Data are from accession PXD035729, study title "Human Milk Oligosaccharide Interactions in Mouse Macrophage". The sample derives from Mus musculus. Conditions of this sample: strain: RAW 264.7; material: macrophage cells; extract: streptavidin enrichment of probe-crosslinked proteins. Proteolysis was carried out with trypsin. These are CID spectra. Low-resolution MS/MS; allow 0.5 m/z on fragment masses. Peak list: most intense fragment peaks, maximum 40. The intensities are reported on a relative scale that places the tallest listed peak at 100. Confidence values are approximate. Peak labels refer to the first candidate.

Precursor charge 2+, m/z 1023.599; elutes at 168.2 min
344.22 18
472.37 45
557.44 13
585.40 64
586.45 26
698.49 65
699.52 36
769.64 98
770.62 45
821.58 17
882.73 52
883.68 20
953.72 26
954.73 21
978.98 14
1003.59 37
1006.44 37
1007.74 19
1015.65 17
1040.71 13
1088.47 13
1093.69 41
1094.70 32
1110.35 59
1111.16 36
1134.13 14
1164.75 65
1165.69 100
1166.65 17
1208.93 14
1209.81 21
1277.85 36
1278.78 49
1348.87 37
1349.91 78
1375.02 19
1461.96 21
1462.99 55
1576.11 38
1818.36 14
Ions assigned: 1093.69 -> y10, 1164.75 -> y11, 1277.85 -> y12, 1348.87 -> y13, 1461.96 -> y14, 344.22 -> b1, 472.37 -> b2, 585.40 -> b3, 698.49 -> b4, 769.64 -> b5, 882.73 -> b6, 953.72 -> b7, 1040.71 -> b8, 1208.93 -> b10-H2O, 1209.81 -> b10-NH3, 557.44 -> a3 or y5-NH3, 586.45 -> b3 M+1, 699.52 -> b4 M+1, 770.62 -> b5 M+1, 883.68 -> b6 M+1, 1094.70 -> y10 M+1
Candidate: (tmt)-NQLLAIASSVFVASQLR (99%)
Modifications: a TMT 6/10/11-plex tag on the N-terminus
Formula: C89[13C]4H157N24[15N]O26
Calculated monoisotopic mass: 2045.1836 Da
Matched intensity: 55%
Bonds covered: 8 of 16
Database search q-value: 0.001
Order not fixed by the main ion series: S9-R17